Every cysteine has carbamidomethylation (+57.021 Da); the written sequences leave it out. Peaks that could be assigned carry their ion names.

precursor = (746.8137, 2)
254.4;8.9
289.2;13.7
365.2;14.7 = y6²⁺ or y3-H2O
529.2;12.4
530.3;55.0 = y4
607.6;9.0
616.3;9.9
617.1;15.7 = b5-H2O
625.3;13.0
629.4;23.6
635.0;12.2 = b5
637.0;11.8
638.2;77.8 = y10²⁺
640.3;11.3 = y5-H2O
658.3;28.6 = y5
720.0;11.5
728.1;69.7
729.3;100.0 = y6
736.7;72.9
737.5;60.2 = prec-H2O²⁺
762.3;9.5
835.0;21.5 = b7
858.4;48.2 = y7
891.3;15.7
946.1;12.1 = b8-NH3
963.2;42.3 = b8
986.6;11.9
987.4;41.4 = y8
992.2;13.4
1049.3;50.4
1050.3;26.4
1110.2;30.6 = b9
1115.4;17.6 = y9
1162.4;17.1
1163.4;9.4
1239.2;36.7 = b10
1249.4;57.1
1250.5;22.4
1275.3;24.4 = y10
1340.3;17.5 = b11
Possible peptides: {"GCCQEEAQFETK(+6)": 0.99}
Calculated mass: 1491.6066 Da
Precursor error: +4.2 ppm
Explained intensity: 58%
Cleavages seen: 10 of 11
Neutral mass: 1491.613 Da
Order not fixed by the main ion series: G1-C2

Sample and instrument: In terms of species, the sample is from Mus musculus. Sample conditions: strain: TtT/GF; material: cultured cells; silac mix: vehicle (light) and SB431542 TGFβ receptor I inhibitor (heavy); fraction: fraction 2. Digestion of the proteins employed trypsin. What were the spectra measured on? LTQ Orbitrap. Fragment tolerance: 0.5 m/z.